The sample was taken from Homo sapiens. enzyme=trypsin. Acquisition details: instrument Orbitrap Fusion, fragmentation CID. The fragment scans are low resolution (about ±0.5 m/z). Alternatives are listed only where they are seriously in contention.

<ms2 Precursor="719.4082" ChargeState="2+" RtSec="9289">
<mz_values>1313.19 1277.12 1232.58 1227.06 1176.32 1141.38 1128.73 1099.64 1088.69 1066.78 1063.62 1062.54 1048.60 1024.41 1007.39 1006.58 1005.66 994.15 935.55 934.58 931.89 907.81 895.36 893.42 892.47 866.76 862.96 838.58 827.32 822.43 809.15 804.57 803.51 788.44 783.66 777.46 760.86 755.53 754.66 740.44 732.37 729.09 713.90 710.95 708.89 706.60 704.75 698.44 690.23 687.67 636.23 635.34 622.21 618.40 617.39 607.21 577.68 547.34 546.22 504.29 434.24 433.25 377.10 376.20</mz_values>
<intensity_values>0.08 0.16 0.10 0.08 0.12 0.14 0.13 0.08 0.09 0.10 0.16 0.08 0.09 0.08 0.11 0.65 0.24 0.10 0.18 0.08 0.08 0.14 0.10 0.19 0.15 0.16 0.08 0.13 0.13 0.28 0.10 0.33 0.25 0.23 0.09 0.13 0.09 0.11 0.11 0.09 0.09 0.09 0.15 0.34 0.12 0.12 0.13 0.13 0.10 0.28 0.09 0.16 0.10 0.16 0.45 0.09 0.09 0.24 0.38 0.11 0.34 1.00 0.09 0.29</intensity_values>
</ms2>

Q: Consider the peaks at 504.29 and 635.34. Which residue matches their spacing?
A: The interval measures 131.05 and matches methionine (M), residue mass 131.04.

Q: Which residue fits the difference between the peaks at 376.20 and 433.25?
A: The peaks are 57.05 apart, matching glycine (G) with residue mass 57.02.

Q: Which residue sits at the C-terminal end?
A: K (lysine).

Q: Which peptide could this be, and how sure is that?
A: VYGALMWALGK[TMT6plex] (prob. 99%)

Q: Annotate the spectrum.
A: 376.20 is y1, 377.10 is y1 isotope, 433.25 is y2, 434.24 is y2 isotope, 504.29 is b5, 546.22 is y3, 617.39 is y4, 618.40 is y4 isotope, 635.34 is b6, 803.51 is y5, 892.47 is b8, 934.58 is y6, 1005.66 is b9, 1062.54 is b10

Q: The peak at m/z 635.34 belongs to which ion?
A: m/z 635.34 is identified as b6, representing the first 6 residues (VYGALM), charge 1+.

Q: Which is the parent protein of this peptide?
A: EH domain-containing protein 2 (EHD2, Q9NZN4), residues 232 to 242.

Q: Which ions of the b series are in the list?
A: b5, b6, b8, b9 and b10.